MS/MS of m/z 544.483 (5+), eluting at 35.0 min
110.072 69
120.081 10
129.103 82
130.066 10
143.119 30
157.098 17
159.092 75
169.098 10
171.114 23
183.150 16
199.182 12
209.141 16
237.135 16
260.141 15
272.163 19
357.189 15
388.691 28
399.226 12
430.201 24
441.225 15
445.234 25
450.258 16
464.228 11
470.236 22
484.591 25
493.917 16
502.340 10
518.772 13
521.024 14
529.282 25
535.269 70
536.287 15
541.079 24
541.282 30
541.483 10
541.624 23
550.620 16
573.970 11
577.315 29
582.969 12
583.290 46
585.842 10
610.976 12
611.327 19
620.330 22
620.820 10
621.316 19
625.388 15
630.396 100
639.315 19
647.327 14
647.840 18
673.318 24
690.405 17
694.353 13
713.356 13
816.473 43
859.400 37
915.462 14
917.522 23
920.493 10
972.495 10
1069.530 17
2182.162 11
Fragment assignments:
y4 430.201
y6 673.318
y7 859.400
y8 972.495
y9 1069.530
y9^2 535.269
y11^2 620.330
y12^2 713.356
y15^2 915.462
b2 237.135
b6 639.315
b7^2 388.691
b8^2 445.234
b9^2 518.772
b10^2 583.290
b11^2 647.327
b12^3 493.917
b14^3 550.620
b15^3 582.969
y1-H2O 129.103
y11-H2O^2 611.327
a2 209.141
p-NH3^5 541.079
int(GL-CO) 143.119
int(GL) 171.114
Imm-H 110.072
Imm-F 120.081
Imm-W 159.092
p-NH3^5 isotope 541.282
p-NH3^5 2nd isotope 541.483
ID: HVDSTVHLFEKWGLPIWKDEN(-nh3)GK
Assignment confidence: possible, 60%
Not ruled out: other (possible, 40%)
Measured neutral mass: 2717.379 Da

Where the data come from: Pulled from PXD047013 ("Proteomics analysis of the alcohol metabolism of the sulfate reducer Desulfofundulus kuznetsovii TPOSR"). Organism: Desulfofundulus sp. TPOSR. The peptides result from digestion with trypsin. Precursors were fragmented using HCD; instrument: Orbitrap Exploris 480.